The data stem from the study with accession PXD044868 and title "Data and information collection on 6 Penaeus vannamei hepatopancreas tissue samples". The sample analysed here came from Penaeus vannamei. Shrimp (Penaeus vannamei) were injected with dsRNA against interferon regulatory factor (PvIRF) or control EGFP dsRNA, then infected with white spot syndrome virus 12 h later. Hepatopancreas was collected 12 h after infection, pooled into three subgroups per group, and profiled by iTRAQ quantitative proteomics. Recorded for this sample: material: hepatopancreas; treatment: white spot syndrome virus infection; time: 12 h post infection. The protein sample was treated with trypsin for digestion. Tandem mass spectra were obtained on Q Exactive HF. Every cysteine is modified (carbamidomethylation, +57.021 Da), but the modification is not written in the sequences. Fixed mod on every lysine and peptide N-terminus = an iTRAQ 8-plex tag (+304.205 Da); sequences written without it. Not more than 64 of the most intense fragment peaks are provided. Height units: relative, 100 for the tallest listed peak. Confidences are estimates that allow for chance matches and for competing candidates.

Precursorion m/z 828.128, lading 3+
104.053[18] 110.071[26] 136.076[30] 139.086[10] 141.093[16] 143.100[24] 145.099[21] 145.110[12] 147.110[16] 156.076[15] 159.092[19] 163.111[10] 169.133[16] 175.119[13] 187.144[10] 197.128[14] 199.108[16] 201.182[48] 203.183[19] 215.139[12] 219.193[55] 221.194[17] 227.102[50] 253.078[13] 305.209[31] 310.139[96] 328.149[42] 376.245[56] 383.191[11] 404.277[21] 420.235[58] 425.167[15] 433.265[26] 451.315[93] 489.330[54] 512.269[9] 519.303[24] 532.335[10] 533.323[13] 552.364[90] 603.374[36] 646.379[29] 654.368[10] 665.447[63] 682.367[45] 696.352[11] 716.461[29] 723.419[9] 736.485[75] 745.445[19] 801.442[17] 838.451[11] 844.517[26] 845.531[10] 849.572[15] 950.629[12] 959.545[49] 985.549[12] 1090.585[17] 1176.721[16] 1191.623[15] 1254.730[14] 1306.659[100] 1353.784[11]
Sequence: AINLQDMTDPETIALTK [0.99]
PTMs: only the fixed ones; Calculated mass: 2481.3610 Da; Share of listed intensity explained: 60%; Backbone bonds with an ion: 15 of 16; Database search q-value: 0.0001; Protein match: Spermatogonial stem-cell renewal factor (C7M84_019389, A0A3R7P724); Residues: 443-459; Protein's organism: Penaeus vannamei; Observed mass: 2481.362 Da; Specificity: one end was not made by the enzyme; Order not shown by the fragments: P10-E11
Ion assignments: imm(M) (104.05), int TI-28 (187.14), int TI-18 (197.13), int PE-28 (199.11), int TI (215.14), int PE (227.10), whole tag (305.21), int PET-18 (310.14), int PET (328.15), b1 (376.25), y1 (451.32), b2 (489.33), int PETIA (512.27), y2 (552.36), b3 (603.37), y9^2+ (646.38), y3 (665.45), b4 (716.46), y4 (736.49), b5 (844.52), y5 (849.57), y6 (950.63), b6 (959.55), b7 (1090.59), y8 (1176.72), b8 (1191.62), b9 (1306.66)